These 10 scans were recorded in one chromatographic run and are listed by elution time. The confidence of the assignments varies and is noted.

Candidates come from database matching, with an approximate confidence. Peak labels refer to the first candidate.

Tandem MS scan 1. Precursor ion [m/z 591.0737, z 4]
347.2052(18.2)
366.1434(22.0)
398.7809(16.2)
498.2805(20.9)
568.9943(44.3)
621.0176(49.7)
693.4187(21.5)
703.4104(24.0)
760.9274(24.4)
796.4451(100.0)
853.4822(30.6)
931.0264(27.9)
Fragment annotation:
693.4187 y5
347.2052 y5(2+)
703.4104 y12(2+)
760.9274 y13(2+)
796.4451 y14(2+)
568.9943 y15(3+)
931.0264 y17(2+)
621.0176 y17(3+)
Candidate: EGQSVGVIADGIDKNGKPH[+57.0215]KVR [20%]; else EGQSVGVIADGIDKNGKPHK[+57.0215]VR [20%]
The fragments leave the site open.
Measured neutral mass: 2360.266 Da

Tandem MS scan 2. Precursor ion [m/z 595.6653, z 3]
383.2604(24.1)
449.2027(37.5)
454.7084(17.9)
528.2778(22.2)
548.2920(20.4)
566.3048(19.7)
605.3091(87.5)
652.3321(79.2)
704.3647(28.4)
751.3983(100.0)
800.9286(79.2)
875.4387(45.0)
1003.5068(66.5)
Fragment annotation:
548.2920 y5
605.3091 y6
704.3647 y7
875.4387 y9
1003.5068 y10
566.3048 y11(2+)
652.3321 y13(2+)
751.3983 y15(2+)
800.9286 y16(2+)
383.2604 b4
Candidate: AIVVVGDKQGNVGVGC[+71.0371]AK [70%]
Measured neutral mass: 1783.974 Da

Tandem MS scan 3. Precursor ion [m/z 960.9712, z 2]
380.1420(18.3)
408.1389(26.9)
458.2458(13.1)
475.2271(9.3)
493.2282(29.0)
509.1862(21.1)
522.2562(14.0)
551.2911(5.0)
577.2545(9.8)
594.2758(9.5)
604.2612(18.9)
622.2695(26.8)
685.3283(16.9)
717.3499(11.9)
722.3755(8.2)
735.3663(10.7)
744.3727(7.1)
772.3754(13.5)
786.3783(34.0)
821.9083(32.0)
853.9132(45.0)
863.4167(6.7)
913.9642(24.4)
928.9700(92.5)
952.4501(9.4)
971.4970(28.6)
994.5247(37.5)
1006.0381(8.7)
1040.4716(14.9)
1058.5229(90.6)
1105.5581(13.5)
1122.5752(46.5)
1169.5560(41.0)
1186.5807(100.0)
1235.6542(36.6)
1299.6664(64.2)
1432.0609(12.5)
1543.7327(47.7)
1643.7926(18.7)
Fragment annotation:
522.2562 y4
685.3283 y5
786.3783 y6
971.4970 y7
1058.5229 y8
1186.5807 y9
1299.6664 y10
1543.7327 y12
772.3754 y12(2+)
853.9132 y13(2+)
493.2282 b4
622.2695 b5
735.3663 b6
863.4167 b7
722.3755 y6-CH4SO
994.5247 y8-CH4SO
1169.5560 y9-NH3
821.9083 y13-CH4SO(2+)
475.2271 b4-H2O
604.2612 b5-H2O
717.3499 b6-H2O
594.2758 a5
928.9700 parent-CH4SO(2+)
952.4501 parent-NH3(2+)
408.1389 internal YDE
509.1862 internal TYDE
Candidate: LTYDEIQSK[+57.0215]TYM[+15.9949]EVK [90%]
Molecular formula: C84H133N19O30S; Error: +4.8 ppm; Measured neutral mass: 1919.928 Da

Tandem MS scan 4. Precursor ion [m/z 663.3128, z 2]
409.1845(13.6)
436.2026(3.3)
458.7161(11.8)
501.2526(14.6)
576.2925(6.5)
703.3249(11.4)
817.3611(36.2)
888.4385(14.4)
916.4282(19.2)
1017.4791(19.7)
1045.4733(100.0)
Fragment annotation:
703.3249 b5
817.3611 b6
409.1845 b6(2+)
916.4282 b7
458.7161 b7(2+)
1045.4733 b8
888.4385 a7
1017.4791 a8
Candidate: RSEQW[+15.9949]NVEVY [40%]
Measured neutral mass: 1324.611 Da

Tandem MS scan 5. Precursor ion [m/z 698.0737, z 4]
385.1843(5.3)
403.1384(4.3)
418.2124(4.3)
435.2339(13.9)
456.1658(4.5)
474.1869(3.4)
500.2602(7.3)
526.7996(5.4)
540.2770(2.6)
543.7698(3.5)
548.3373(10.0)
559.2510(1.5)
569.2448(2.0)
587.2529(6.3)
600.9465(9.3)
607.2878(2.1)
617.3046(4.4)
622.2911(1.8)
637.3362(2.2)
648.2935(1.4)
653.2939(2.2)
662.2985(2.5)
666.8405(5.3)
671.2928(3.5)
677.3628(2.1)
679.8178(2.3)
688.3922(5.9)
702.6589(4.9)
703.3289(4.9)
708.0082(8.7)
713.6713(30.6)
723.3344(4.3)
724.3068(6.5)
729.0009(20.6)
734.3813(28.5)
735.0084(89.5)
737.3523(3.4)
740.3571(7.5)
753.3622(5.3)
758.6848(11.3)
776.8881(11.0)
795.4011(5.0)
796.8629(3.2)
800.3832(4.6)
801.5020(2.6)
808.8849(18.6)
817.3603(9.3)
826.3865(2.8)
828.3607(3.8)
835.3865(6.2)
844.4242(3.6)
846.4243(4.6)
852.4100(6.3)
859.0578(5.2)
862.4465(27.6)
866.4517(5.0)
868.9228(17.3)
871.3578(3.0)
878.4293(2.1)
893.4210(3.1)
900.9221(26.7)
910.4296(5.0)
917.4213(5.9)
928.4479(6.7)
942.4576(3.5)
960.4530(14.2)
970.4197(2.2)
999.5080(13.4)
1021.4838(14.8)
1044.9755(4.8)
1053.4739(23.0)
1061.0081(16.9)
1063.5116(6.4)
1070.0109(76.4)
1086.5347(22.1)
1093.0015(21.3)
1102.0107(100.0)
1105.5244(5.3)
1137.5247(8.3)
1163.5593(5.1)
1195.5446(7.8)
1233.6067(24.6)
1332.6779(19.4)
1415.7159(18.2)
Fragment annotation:
435.2339 y3
677.3628 y5
734.3813 y6
862.4465 y7
999.5080 y8
500.2602 y8(2+)
1086.5347 y9
543.7698 y9(2+)
1233.6067 y10
617.3046 y10(2+)
1332.6779 y11
666.8405 y11(2+)
740.3571 y12(2+)
808.8849 y13(2+)
960.4530 y15(2+)
1053.4739 y17(2+)
702.6589 y17(3+)
1102.0107 y18(2+)
735.0084 y18(3+)
1137.5247 y19(2+)
758.6848 y19(3+)
859.0578 y22(3+)
418.2124 y3-NH3
844.4242 y7-H2O
1415.7159 y12-CH4SO
776.8881 y13-CH4SO(2+)
800.3832 y13-NH3(2+)
900.9221 y14-H2O(2+)
928.4479 y15-CH4SO(2+)
1021.4838 y17-CH4SO(2+)
1044.9755 y17-NH3(2+)
1070.0109 y18-CH4SO(2+)
1093.0015 y18-H2O(2+)
1105.5244 y19-CH4SO(2+)
723.3344 b8-H2O
724.3068 internal PGETW[+15.9949]H
Candidate: ITADDAPGETW[+15.9949]HM[+15.9949]VFSHQGEIPYR [65%]
Measured neutral mass: 2788.266 Da

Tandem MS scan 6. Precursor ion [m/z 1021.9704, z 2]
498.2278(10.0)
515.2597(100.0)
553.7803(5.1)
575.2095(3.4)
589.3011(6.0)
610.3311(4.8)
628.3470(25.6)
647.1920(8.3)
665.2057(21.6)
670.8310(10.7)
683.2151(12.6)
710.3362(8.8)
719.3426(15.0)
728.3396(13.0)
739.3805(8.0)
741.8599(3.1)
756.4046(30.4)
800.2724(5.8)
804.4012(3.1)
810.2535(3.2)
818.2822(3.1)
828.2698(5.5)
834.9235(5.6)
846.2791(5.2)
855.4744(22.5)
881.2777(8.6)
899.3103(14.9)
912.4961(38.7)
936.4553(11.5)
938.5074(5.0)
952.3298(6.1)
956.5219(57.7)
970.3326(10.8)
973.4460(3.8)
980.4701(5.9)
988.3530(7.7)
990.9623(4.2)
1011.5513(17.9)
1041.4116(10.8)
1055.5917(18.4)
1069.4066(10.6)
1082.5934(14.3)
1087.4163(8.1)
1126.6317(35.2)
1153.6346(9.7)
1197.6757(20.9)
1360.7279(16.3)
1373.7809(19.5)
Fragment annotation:
515.2597 y5
628.3470 y6
756.4046 y7
855.4744 y8
956.5219 y9
1055.5917 y10
1126.6317 y11
1197.6757 y12
1360.7279 y13
683.2151 b6
846.2791 b7
988.3530 b9
1087.4163 b10
610.3311 y6-H2O
739.3805 y7-NH3
938.5074 y9-H2O
665.2057 b6-H2O
828.2698 b7-H2O
899.3103 b8-H2O
1069.4066 b10-H2O
818.2822 a7
Candidate: EEDGIDYAAVTVQLPGGER with an aluminium ion in place of three protons (+23.958 Da) (unlocalised) [90%]
Measured neutral mass: 2041.926 Da

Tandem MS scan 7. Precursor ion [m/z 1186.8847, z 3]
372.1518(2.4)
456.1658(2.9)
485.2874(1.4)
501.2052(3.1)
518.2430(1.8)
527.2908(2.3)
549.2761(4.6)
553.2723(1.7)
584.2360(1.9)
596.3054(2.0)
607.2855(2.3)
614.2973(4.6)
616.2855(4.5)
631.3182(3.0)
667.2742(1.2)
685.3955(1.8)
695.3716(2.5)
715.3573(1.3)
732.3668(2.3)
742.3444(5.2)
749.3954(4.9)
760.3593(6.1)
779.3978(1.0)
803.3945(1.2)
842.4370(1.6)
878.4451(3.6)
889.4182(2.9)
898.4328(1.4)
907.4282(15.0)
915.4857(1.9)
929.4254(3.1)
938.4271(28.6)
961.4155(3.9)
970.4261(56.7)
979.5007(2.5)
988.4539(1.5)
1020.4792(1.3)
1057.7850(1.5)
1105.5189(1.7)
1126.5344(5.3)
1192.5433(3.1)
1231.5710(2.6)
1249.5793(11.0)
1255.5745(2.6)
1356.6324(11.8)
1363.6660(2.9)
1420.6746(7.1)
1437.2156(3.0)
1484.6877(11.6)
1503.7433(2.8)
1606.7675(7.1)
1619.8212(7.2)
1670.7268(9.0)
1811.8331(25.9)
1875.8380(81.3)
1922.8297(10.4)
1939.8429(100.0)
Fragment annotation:
1126.5344 y9
1255.5745 y10
1356.6324 y11
1484.6877 y13
1670.7268 y15
1939.8429 y18
970.4261 y18(2+)
631.3182 b5
760.3593 b6
907.4282 b7
1105.5189 b9
1192.5433 b10
1249.5793 b11
1619.8212 b15
1922.8297 y18-NH3
961.4155 y18-H2O(2+)
372.1518 b3-NH3
501.2052 b4-NH3
614.2973 b5-NH3
742.3444 b6-H2O
889.4182 b7-H2O
1231.5710 b11-H2O
732.3668 a6
Candidate: QLM[+15.9949]EIEFPTSGLASVPGDGEGATEM[+31.9898]TESINMIR [25%]; else QLM[+15.9949]EIEFPTSGLASVPGDGEGATEMTESINM[+31.9898]IR [10%]
The fragments leave the site open.
Measured neutral mass: 3557.632 Da

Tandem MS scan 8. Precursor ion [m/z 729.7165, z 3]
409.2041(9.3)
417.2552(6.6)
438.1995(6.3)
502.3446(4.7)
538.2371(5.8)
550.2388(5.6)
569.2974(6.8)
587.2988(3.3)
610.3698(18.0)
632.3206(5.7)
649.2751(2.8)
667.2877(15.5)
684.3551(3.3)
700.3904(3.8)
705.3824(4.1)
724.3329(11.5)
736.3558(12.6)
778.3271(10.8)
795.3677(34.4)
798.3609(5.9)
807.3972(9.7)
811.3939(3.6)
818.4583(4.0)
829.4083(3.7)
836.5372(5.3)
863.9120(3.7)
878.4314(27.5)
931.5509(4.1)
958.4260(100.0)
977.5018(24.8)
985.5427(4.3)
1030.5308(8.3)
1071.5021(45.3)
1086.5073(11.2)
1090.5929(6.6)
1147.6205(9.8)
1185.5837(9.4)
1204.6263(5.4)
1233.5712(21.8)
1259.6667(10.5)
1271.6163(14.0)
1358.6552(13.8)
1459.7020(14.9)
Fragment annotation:
409.2041 y3
667.2877 y5
795.3677 y6
958.4260 y7
1071.5021 y8
1271.6163 y10
1358.6552 y11
1459.7020 y12
829.4083 y14(2+)
649.2751 y5-H2O
778.3271 y6-NH3
985.5427 b10-H2O
Candidate: LFLGVPTTSSLLYQEEFDK [99%]
Molecular formula: C102H155N21O32; Error: +5.9 ppm; Measured neutral mass: 2186.128 Da; Cleavage: one end was not made by the enzyme

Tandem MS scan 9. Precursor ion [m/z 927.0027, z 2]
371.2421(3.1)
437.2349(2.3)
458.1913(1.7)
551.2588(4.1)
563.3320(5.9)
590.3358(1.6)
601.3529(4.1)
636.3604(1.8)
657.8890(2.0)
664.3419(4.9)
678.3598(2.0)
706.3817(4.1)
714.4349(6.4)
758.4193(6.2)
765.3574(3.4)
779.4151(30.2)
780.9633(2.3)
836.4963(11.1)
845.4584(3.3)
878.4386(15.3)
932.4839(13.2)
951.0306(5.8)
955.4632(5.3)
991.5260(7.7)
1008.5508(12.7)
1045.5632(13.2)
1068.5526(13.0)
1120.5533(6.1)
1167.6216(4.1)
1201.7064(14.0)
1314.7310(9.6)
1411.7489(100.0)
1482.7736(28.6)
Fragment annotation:
563.3320 y5
678.3598 y6
955.4632 y8
1068.5526 y9
1167.6216 y10
1411.7489 y12
706.3817 y12(2+)
1482.7736 y13
Candidate: TVAVAPFVLNYN[+0.9840]GALFR [90%]
Molecular formula: C88H133N21O23; Error: +1.4 ppm; Measured neutral mass: 1851.991 Da

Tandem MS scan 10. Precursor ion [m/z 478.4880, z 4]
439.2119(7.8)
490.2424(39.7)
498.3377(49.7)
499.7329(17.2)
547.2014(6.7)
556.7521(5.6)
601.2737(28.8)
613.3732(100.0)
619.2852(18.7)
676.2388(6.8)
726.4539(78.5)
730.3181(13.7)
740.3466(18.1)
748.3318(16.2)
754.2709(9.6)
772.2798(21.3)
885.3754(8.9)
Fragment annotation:
490.2424 y3
619.2852 y4
772.2798 y5
885.3754 y6
499.7329 y7(2+)
556.7521 y8(2+)
601.2737 y4-H2O
754.2709 y5-H2O
740.3466 y12-H2O(2+)
Candidate: ATAAVGSLQNLIEEWER with an aluminium ion in place of three protons (+23.958 Da) (unlocalised) [40%]
Measured neutral mass: 1909.923 Da

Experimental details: The analysed material came from Arabidopsis thaliana. Experimental condition: strain: Col-0; time: 2.5 weeks growth; medium: soil, 16 hour photoperiod. The digesting enzyme was trypsin. Acquisition instrument: Q Exactive.